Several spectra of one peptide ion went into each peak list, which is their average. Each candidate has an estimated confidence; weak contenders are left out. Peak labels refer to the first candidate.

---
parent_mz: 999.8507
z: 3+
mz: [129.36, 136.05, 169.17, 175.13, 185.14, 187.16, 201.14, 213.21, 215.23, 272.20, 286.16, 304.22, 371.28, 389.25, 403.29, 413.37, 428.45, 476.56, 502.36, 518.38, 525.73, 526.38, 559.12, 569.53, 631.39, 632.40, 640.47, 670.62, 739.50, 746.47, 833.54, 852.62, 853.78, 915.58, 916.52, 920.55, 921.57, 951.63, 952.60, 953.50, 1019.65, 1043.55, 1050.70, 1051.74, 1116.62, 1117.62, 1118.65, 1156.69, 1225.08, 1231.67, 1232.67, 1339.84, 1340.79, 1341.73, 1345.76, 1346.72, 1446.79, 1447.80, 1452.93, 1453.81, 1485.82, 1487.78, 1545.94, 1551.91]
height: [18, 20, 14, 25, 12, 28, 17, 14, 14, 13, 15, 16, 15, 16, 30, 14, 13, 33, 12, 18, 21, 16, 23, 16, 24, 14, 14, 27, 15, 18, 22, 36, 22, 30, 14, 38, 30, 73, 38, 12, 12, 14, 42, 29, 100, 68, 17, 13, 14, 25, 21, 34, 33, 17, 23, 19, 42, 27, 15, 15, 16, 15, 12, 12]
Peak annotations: y10 1116.62; b9 951.63; y10 13C 1117.62; y13 1446.79; b10 1050.70; b9 13C 952.60; y8 920.55; b8 852.62; b13 1339.84; b9^2+ 476.56; b13 13C 1340.79; y3 403.29; b10 13C 1051.74; y13 13C 1447.80; b13^2+ 670.62; y11 1231.67; y1 175.13; y5 631.39; y10^2+ 559.12; y12 1345.76; y7 833.54; b8 13C 853.78; y11 13C 1232.67; y12 13C 1346.72; y6 746.47; y4 518.38; b11^2+ 569.53; y2 304.22; b14 1452.93; b14 13C 1453.81; b7 739.50; y2-H2O 286.16; b6 640.47; b4 428.45; b3 272.20; b15 1551.91; y14 1545.94; y9 1019.65
Best candidate: TGLRPDVLVVSSDLVTNDPVSSDLDVER (very strong, 99%)
Mods: none; Calculated mass: 2996.5302 Da; Backbone bonds with an ion: 23 of 27

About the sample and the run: Species sampled: Zea mays. Frag. method: HCD. Expect fragment mass errors of up to 0.5 m/z.